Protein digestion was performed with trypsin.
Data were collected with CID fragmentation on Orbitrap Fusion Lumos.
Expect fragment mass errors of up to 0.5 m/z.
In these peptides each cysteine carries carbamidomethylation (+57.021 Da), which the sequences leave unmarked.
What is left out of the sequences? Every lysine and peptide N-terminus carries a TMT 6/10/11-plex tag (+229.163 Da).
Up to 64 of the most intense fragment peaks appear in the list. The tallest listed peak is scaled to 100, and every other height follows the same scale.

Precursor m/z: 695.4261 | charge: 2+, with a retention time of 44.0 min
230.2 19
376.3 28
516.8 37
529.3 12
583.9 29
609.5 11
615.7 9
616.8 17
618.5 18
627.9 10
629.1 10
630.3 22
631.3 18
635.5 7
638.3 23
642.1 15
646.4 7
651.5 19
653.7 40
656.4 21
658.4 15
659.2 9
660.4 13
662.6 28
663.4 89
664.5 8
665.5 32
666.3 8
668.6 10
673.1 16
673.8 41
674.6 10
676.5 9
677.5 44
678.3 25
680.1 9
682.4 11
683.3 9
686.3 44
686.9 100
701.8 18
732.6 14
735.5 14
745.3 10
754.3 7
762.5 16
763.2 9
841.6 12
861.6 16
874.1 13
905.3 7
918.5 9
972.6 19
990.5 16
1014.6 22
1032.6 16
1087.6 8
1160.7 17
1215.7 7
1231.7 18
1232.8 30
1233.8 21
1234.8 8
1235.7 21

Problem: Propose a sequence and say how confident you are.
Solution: GIEESLRK (high); AVEESLRK (very low)

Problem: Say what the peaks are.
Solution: 376.3 is y1+, 732.6 is y4+, 861.6 is y5+, 990.5 is y6+, 529.3 is b3+, 658.4 is b4+, 745.3 is b5+, 1014.6 is b7+, 972.6 is y6-H2O+, 686.3 is p-H2O++

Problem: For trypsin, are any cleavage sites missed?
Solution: The count is 1, after R7.

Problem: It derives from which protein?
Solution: Hydroxyacyl-coenzyme A dehydrogenase, mitochondrial (HADH, Q16836), residues 69 to 76.

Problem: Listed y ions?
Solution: y1, y4, y5 and y6.

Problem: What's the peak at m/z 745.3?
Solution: What appears at m/z 745.3 is b5+, namely the first 5 residues (GIEES), charge 1+.